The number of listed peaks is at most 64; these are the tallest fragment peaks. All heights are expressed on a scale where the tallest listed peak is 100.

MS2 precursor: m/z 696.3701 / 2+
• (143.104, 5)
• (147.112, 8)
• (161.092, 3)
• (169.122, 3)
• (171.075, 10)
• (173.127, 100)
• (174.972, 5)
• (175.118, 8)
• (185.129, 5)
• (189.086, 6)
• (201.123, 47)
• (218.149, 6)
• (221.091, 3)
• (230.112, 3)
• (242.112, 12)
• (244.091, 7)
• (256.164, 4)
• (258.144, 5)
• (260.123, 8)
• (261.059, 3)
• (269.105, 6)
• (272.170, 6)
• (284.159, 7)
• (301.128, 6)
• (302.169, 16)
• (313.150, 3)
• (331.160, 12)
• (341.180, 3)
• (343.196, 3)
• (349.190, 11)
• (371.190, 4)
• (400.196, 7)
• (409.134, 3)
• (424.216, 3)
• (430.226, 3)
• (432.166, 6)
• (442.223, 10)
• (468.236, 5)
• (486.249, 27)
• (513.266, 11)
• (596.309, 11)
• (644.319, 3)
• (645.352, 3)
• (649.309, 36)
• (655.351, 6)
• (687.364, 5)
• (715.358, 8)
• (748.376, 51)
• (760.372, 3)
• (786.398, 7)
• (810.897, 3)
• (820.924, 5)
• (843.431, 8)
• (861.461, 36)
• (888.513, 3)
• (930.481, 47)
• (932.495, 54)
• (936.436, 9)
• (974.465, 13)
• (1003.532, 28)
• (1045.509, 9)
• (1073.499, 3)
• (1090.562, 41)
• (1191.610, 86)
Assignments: [(147.112, "y1"), (218.149, "y2"), (349.190, "y3"), (486.249, "y4"), (649.309, "y5"), (748.376, "y6"), (861.461, "y7"), (932.495, "y8"), (1003.532, "y9"), (1090.562, "y10"), (1191.610, "y11"), (596.309, "y11++"), (201.123, "b2"), (302.169, "b3"), (468.236, "y4-H2O"), (284.159, "b3-H2O"), (371.190, "b4-H2O"), (442.223, "b5-H2O"), (513.266, "b6-H2O"), (173.127, "a2"), (687.364, "parent-H2O++"), (161.092, "TS-CO internal"), (171.075, "TS-H2O internal"), (185.129, "AI internal"), (189.086, "TS internal"), (230.112, "SAA internal"), (242.112, "TSA-H2O internal"), (256.164, "AAI internal"), (260.123, "TSA internal"), (269.105, "HM internal"), (301.128, "YH internal"), (331.160, "TSAA internal"), (343.196, "SAAI internal"), (400.196, "VYH internal"), (432.166, "YHM internal")]
Candidate: TVTSAAIVYHMAK
Probability: 99%
Next best: none
Calculated mass: 1390.7279 Da
Precursor error: -1.6 ppm
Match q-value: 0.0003
Order taken from the database: T1-V2

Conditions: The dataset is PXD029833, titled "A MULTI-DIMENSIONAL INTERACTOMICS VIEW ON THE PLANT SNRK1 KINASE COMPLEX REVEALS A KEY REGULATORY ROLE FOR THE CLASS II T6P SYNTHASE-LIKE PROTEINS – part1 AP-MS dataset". Organism(s): Arabidopsis thaliana. Proteolytic enzyme: trypsin.